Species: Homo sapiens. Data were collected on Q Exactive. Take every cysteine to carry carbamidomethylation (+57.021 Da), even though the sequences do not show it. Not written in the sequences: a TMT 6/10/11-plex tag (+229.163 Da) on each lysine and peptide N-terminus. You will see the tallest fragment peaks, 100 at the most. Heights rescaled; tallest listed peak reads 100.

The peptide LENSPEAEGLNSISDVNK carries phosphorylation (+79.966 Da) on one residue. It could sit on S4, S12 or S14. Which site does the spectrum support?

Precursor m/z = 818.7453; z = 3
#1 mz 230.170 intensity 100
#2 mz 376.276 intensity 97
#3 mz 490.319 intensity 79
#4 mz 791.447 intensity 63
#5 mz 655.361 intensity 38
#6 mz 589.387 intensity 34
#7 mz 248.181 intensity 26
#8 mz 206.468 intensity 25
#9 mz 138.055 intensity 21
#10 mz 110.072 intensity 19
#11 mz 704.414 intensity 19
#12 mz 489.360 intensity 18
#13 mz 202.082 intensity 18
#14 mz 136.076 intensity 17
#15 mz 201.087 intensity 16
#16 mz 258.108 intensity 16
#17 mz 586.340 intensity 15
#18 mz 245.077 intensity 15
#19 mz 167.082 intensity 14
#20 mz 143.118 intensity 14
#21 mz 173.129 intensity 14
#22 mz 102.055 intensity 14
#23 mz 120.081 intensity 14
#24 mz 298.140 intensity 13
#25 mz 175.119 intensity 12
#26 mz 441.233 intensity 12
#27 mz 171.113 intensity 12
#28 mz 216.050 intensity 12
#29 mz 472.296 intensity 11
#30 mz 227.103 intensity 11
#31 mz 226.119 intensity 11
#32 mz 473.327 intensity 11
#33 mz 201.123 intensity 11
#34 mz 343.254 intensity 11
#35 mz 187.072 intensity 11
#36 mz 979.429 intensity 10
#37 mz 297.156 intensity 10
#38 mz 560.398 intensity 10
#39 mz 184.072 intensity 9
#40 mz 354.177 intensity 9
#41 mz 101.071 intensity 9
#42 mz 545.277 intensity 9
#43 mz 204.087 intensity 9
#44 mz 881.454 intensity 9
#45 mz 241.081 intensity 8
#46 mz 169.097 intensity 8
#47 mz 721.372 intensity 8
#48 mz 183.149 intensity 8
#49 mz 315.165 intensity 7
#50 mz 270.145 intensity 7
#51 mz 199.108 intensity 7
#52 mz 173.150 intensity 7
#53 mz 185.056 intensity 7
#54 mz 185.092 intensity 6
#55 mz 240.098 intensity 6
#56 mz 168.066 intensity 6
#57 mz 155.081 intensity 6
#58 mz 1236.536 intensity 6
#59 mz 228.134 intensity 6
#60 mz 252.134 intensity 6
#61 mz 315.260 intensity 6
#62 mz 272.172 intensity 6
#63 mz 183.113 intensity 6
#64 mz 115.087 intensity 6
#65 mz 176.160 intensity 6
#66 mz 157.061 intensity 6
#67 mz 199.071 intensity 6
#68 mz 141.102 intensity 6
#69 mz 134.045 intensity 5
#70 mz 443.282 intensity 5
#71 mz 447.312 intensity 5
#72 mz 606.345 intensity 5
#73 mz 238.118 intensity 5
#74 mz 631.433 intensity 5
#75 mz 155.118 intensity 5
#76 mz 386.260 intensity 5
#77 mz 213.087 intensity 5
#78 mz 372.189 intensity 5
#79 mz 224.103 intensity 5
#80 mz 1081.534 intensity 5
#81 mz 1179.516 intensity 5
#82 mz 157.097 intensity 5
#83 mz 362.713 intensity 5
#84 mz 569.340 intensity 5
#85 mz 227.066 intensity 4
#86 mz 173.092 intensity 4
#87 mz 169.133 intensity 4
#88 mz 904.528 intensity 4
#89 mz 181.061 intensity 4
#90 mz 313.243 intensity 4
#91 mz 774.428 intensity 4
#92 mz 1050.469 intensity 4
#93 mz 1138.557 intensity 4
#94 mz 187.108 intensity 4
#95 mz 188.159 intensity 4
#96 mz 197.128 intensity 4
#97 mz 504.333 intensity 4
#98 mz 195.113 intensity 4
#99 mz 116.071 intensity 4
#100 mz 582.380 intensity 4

The modified residue is S4: LENS[+79.9663]PEAEGLNSISDVNK. S4 fits b6 at 979.429, b8 at 1179.516 and b9 at 1236.536; the alternative, S12, fails to. Looking at y5 at 791.447, b6 at 979.429 and b9 at 1236.536, the match is with S4, not with S14.

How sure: 99%
Assignments: y1 376.276, y2 490.319, y3 589.387, y4 704.414, y5 791.447, y6 904.528, b1 343.254, b2 472.296, b3 586.340, b6 979.429, b7 1050.469, b8 1179.516, b9 1236.536, b4-98 655.361, b6-98 881.454, b8-98 1081.534, b9-98 1138.557, a1 315.260, internal AEG-18 240.098, internal AEG 258.108, internal LNS-18 297.156, internal PEA 298.140, internal LNS 315.165, internal GLNS 372.189, imm. E 102.055, tag ion 230.170